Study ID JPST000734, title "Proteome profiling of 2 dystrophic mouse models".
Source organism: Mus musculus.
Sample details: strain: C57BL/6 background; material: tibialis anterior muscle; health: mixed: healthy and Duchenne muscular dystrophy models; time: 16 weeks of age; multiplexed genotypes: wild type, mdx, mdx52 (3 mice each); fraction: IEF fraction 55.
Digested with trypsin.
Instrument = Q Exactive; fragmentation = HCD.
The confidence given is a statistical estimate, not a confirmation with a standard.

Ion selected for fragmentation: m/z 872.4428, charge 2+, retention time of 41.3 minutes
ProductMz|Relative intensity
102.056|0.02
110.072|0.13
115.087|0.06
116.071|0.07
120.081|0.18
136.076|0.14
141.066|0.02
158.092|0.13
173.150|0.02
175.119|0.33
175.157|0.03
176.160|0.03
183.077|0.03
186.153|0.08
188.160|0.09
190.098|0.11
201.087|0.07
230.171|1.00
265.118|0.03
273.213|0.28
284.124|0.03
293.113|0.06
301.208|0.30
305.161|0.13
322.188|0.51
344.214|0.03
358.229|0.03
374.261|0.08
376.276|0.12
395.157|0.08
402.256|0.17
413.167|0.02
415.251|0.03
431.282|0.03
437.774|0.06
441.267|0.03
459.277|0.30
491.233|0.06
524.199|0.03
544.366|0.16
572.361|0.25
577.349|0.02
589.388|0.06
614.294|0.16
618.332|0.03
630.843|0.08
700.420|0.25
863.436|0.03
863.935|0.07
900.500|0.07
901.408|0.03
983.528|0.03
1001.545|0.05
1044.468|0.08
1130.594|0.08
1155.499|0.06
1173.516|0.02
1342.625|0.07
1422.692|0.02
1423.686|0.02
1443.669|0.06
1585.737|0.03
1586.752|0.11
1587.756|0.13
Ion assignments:
230.17  intact tag
322.19  y2+
175.12  y1+
459.28  b3+
301.21  b1+
273.21  a1+
700.42  b5+
572.36  b4+
120.08  immonium F
402.26  b2+
614.29  y4+
544.37  a4+
136.08  immonium Y
158.09  y1-NH3+
305.16  y2-NH3+
1130.59  b9+
374.26  a2+
1044.47  y8+
201.09  internal E(me)G
863.94  prec-NH3++
900.50  b7+
1342.63  y11+
1155.50  y9-NH3+
1443.67  y12+
293.11  internal EY
1001.55  b8+
901.41  y7+
441.27  b3-H2O+
863.44  prec-H2O++
183.08  internal E(me)G-H2O
265.12  internal EY-CO
431.28  a3+
102.06  immonium E
1423.69  b11+ isotope
1422.69  b11+
Proposed sequence: (tmt)-ATGLQE(me)GTEYEFR
Estimated confidence: 90%
Runners-up: none found
Formula: C74[13C]4H119N18[15N]O26
Precursor mass error: +1.8 ppm
Matched intensity: 76%
Source protein: Titin (Ttn, A2ASS6)
Protein's organism: Mus musculus